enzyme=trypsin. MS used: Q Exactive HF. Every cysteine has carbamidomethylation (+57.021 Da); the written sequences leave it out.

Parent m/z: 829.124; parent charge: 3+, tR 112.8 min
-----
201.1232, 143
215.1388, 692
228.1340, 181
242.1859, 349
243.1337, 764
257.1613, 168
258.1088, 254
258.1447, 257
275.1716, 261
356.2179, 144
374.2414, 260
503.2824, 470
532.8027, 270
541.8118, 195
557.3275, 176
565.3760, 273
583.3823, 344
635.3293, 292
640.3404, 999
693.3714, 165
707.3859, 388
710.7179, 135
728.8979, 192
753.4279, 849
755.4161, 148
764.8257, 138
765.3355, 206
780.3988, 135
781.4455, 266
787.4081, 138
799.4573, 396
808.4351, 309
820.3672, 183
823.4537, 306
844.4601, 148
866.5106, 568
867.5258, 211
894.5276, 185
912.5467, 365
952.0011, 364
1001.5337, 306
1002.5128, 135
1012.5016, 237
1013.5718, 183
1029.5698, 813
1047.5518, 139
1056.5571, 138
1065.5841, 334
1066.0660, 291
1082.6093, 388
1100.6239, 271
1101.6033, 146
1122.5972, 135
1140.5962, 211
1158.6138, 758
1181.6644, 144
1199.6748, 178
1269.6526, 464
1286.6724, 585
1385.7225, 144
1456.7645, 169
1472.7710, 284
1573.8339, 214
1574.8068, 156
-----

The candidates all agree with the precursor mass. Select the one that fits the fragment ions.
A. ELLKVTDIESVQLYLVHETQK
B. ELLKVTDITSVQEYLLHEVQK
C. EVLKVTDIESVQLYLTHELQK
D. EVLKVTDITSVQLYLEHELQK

B, peptide ELLKVTDITSVQEYLLHEVQK.

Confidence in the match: 99%
Peaks accounted for: VT internal at 201.1232, a2 at 215.1388, VQ internal at 228.1340, LK internal at 242.1859, b2 at 243.1337, y2-H2O at 257.1613, QE internal at 258.1088, y2-NH3 at 258.1447, y2 at 275.1716, b3 at 356.2179, y3 at 374.2414, y4 at 503.2824, b10-H2O++ at 541.8118, b5-H2O at 565.3760, b5 at 583.3823, y10-NH3++ at 635.3293, y5 at 640.3404, y11++ at 693.3714, y18+++ at 710.7179, b13++ at 728.8979, y6 at 753.4279, b7-H2O at 781.4455, y13++ at 787.4081, b7 at 799.4573, precursor-NH3+++ at 823.4537, y7 at 866.5106, b8-H2O at 894.5276, b8 at 912.5467, y16++ at 952.0011, y17++ at 1001.5337, b9 at 1013.5718, y8 at 1029.5698, b18-H2O++ at 1047.5518, b18++ at 1056.5571, y18++ at 1065.5841, b10-H2O at 1082.6093, b10 at 1100.6239, y9-H2O at 1140.5962, y9 at 1158.6138, b11-H2O at 1181.6644, b11 at 1199.6748, y10-NH3 at 1269.6526, y10 at 1286.6724, y11 at 1385.7225, b13 at 1456.7645, y12 at 1472.7710, y13 at 1573.8339